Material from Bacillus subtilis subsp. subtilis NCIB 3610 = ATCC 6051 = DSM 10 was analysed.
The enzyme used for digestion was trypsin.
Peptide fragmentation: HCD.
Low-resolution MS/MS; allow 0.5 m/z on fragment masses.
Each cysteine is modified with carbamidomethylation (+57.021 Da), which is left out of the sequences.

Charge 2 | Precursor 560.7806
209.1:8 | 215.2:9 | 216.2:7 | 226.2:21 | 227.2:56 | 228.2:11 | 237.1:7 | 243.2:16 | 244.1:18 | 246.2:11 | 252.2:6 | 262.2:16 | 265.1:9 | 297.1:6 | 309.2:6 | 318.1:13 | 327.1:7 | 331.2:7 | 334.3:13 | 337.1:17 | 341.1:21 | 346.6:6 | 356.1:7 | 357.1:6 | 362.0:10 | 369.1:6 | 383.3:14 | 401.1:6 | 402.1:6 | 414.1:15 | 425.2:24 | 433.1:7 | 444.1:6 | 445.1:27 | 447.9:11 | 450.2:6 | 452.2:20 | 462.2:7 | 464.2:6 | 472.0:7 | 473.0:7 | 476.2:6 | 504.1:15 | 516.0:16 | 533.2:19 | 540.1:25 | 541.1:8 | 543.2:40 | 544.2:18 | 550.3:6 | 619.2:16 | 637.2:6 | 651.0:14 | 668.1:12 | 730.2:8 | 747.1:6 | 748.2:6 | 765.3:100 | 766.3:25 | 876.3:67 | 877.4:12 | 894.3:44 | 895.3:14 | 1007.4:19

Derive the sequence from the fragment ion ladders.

Precursor m/z 560.7806, charge 2+, neutral mass 1119.547 Da.

y series (read from the C-terminus; start 19.018, water plus a proton):
y2 262.2: +243.2 = a gap that may be D + K/Q, or E + N, or G + W, or R + S (this step gives no order)
y3 425.2: +163.0 = Y
y4 540.1: +114.9 = D
y5 668.1: +128.0 = K/Q
y6 765.3: +97.2 = P
y7 894.3: +129.0 = E
y8 1007.4: +113.1 = L/I
From the end of the y ladder to the whole peptide (MH+): 113.2 = L/I

The b series goes from the N-terminus, and its starting value is a proton (1.007):
b2 227.2: +226.2 = a gap that may be E + P, or L/I + L/I (this step gives no order)
b3 356.1: +128.9 = E

Putting the steps together: LLEP(K/Q)DY{243.2}. This is not a full sequence. L is written for L/I.

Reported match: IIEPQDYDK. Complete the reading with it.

DK weighs 243.122, for the gap of 243.2.
Whole peptide: calculated 1119.545 Da, measured 1119.547.

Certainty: 0.99
Peak annotations: 209.1 [b2-H2O] | 227.2 [b2] | 244.1 [y2-H2O] | 262.2 [y2] | 356.1 [b3] | 383.3 [y6^2] | 425.2 [y3] | 447.9 [y7^2] | 504.1 [y8^2] | 540.1 [y4] | 541.1 [y4 isotope] | 668.1 [y5] | 747.1 [y6-H2O] | 748.2 [y6-NH3] | 765.3 [y6] | 766.3 [y6 isotope] | 894.3 [y7] | 895.3 [y7 isotope] | 1007.4 [y8]